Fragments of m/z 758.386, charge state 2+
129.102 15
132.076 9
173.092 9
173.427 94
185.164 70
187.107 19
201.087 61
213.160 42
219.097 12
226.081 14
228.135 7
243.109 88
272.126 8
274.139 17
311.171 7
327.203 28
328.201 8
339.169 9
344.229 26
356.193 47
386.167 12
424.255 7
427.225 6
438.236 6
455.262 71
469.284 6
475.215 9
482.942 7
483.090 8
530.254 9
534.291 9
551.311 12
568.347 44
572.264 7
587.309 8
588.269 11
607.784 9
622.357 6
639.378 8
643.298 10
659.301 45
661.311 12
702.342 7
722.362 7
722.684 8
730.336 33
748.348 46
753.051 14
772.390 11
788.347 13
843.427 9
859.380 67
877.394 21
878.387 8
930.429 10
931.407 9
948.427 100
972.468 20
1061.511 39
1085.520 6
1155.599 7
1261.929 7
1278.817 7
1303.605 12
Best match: VINQIAESK[Carboxymethyl]GGAAEA (more likely than not, 75%)
Observed mass: 1514.757 Da
Matched peaks: {"y2 +EA": 219.097, "y6": 475.215, "y7 +K[Carboxymethyl]": 661.311, "y8 +S": 748.348, "y9 +E": 877.394, "y10 +A": 948.427, "y11 +I": 1061.511, "y13 +NQ": 1303.605, "b2 +VI": 213.160, "b3 +N": 327.203, "b4 +Q": 455.262, "b5 +I": 568.347, "b6 +A": 639.378, "b11": 1155.599, "y2-H2O": 201.087, "y3-H2O": 272.126, "y7-H2O": 643.298, "y8-H2O": 730.336, "y9-H2O": 859.380, "y10-NH3": 931.407, "b4-NH3": 438.236, "b6-NH3": 622.357, "a2": 185.164, "internal IN": 228.135, "internal NQ": 243.109, "internal SK[Carboxymethyl]": 274.139, "internal INQ": 356.193}

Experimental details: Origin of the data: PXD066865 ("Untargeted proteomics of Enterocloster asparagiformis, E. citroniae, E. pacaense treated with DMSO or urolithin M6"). Peptides were generated by digestion with trypsin. Instrument of acquisition: Orbitrap Fusion.